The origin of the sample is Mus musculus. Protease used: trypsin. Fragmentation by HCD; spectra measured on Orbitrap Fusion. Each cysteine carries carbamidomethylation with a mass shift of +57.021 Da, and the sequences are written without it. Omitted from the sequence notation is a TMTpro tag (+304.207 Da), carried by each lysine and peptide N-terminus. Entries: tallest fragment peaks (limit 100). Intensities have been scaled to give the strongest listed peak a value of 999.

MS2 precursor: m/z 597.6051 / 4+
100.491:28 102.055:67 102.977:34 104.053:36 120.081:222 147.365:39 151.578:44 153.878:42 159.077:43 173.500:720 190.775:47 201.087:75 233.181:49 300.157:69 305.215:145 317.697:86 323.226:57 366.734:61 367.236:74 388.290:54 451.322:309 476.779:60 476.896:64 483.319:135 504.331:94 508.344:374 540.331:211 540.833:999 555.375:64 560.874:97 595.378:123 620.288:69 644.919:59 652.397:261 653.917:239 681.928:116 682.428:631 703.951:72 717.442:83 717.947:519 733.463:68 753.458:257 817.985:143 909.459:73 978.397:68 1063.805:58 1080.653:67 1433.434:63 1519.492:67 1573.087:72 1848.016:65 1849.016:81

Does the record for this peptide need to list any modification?
No reportable modification.

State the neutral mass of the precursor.
M = (m/z − 1.00728) × 4 = 2386.391 Da.

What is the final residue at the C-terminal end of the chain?
Lysine, symbol K.

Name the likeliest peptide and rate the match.
* DKLDILGAAETGSGK (confidence 99%)

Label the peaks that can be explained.
- 102.055: immonium E
- 159.077: internal TG
- 201.087: internal AE
- 305.215: whole tag
- 317.697: y4-H2O++
- 451.322: y1
- 483.319: b3++
- 508.344: y2
- 540.833: b4++
- 595.378: y3
- 652.397: y4
- 653.917: b6++
- 682.428: b7++
- 717.947: b8++
- 817.985: b10++
- 1080.653: b4

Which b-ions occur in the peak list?
b3, b4, b6, b7, b8 and b10.